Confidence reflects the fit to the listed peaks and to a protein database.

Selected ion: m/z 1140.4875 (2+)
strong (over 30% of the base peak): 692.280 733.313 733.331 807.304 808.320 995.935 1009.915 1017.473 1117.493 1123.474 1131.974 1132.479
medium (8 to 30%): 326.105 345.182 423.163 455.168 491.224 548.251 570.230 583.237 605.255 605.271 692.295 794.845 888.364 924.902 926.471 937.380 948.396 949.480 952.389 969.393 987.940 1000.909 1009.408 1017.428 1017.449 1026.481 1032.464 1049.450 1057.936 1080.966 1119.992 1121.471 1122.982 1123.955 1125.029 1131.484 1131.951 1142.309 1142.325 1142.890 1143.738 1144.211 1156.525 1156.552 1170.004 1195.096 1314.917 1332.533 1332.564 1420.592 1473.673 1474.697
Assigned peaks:
* 491.224 = y5+
* 548.251 = y6+
* 605.271 = y7+
* 733.331 = y8+
* 1473.673 = y15+
* 692.295 = b6+
* 807.304 = b7+
* 1017.449 = b9+
* 1132.479 = b10+
* 1332.564 = b12+
* 952.389 = b19++
* 1009.408 = b20++
* 1057.936 = b21++
* 1000.909 = b20-NH3++
* 1049.450 = b21-NH3++
* 1131.484 = prec-H2O++
* 1131.974 = prec-NH3++
Rank 1: KFDDGEDPLDAESQQGGGGNPF [99%]
Calculated monoisotopic mass: 2278.9614 Da
Explained intensity: 30%
Backbone bonds with an ion: 12 of 21
Protein match: DnaJ homolog subfamily C member 3 (DNAJC3, Q13217)
Residues: 457-478
Neutral mass: 2278.960 Da
Residues whose order the peaks leave open: K1-E6, P8-L9, A11-E12, S13-Q14

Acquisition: Material from Homo sapiens was analysed. Sample conditions: material: esophagogastric junction tissue. Proteolytic enzyme: trypsin. Analysis was carried out on autoflex.